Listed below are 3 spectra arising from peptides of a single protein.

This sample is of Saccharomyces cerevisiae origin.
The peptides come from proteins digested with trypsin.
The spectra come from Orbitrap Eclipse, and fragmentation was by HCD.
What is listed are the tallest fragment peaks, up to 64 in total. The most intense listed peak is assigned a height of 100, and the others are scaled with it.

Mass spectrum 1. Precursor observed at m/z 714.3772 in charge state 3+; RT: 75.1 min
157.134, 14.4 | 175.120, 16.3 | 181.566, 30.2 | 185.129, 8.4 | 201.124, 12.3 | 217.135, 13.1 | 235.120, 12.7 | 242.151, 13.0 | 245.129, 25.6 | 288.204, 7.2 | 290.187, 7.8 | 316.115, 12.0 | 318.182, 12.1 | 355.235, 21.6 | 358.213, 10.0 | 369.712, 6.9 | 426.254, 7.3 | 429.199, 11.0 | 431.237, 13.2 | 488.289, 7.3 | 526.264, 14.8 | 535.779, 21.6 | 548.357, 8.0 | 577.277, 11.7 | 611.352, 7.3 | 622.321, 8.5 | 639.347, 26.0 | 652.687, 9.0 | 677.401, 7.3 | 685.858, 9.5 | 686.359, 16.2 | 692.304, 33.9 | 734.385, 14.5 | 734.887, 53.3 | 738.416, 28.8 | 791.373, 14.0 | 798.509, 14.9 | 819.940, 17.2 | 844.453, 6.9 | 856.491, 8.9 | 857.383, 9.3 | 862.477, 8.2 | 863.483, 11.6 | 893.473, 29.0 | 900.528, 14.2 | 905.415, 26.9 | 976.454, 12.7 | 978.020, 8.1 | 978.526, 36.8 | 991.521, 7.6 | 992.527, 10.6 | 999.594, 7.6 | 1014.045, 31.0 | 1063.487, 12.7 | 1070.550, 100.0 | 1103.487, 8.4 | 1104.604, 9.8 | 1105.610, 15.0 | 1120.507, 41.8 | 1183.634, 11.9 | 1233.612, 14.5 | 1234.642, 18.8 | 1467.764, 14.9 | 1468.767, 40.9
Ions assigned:
175.120	y1
288.204	y2
526.264	b6
577.277	y4
692.304	y5
791.373	y6
905.415	y7
976.454	y8
1063.487	y9
1103.487	y10-NH3
1120.507	y10
Best match: GIPNSGGLLVLGSANVDEC(+57.02)LR (probable)

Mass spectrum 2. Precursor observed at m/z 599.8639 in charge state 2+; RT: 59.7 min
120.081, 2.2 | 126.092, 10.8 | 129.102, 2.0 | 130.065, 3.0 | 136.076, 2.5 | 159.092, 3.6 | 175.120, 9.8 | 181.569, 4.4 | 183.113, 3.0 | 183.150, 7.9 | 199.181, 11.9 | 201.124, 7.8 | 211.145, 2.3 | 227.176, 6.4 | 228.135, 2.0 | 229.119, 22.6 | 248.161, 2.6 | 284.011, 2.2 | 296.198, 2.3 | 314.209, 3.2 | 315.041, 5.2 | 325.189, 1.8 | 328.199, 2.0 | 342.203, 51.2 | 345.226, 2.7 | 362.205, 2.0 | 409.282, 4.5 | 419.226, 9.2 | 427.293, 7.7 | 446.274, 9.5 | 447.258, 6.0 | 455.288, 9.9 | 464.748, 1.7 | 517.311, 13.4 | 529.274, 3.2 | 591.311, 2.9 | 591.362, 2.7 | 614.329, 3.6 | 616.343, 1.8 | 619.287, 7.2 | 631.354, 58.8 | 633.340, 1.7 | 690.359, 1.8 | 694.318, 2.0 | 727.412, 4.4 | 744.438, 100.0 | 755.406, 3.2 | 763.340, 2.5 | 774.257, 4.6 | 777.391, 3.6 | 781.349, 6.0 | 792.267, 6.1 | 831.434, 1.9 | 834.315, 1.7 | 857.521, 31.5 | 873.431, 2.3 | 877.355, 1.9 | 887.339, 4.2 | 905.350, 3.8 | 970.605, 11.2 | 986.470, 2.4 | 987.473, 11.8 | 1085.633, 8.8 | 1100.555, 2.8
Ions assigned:
126.092	Imm-K(ac)-NH3
175.120	y1
199.181	internal LI-CO
201.124	a2
227.176	internal LI
228.135	internal LN
229.119	b2
314.209	a3
328.199	y2-NH3
342.203	b3
345.226	y2
427.293	a4
446.274	y3
455.288	b4
517.311	y4
614.329	y5-NH3
631.354	y5
727.412	y6-NH3
744.438	y6
857.521	y7
970.605	y8
1085.633	y9
Best match: LDLILNATK(+42.01)R (confident)

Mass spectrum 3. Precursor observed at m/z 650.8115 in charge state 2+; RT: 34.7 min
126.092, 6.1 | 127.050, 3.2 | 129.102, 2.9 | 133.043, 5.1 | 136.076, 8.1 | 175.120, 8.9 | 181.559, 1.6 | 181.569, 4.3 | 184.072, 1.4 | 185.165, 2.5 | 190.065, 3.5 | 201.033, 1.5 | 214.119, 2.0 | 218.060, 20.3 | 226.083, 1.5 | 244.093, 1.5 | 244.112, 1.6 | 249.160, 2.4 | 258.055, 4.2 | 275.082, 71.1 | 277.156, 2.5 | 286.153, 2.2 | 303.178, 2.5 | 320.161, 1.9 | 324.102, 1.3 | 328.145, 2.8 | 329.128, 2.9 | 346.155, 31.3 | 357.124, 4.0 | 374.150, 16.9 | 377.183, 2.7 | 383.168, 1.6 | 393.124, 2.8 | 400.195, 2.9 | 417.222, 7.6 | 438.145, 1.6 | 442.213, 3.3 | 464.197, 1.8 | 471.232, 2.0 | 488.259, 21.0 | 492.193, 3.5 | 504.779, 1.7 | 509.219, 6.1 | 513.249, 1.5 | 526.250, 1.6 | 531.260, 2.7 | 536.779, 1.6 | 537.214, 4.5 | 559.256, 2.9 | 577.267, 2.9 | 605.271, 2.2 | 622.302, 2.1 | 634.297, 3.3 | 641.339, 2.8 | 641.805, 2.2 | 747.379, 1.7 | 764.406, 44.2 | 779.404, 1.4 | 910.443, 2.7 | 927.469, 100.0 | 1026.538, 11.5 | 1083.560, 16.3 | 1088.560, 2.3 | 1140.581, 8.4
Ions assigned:
133.043	a1
136.076	Imm-Y
175.120	y1
190.065	a2
214.119	internal GGV
218.060	b2
249.160	internal YL-CO
275.082	b3
277.156	internal YL
286.153	y2-NH3
303.178	y2
320.161	internal GVY
346.155	a4
374.150	b4
377.183	internal GGVY
400.195	y3-NH3
417.222	y3
471.232	y4-NH3
488.259	y4
509.219	a5
537.214	b5
634.297	y5-NH3
641.805	p-H2O(2+)
747.379	y6-NH3
764.406	y6
910.443	y7-NH3
927.469	y7
1026.538	y8
1083.560	y9
1140.581	y10
Best match: C(+57.02)GGVYLYANQR (confident)

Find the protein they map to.
Glutamine-dependent NAD(+) synthetase (QNS1, P38795).

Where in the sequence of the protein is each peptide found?
LDLILNATKR (213-222), CGGVYLYANQR (223-233), GIPNSGGLLVLGSANVDECLR (510-530).

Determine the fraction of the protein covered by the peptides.
That is 42 of 714 residues, so 6%.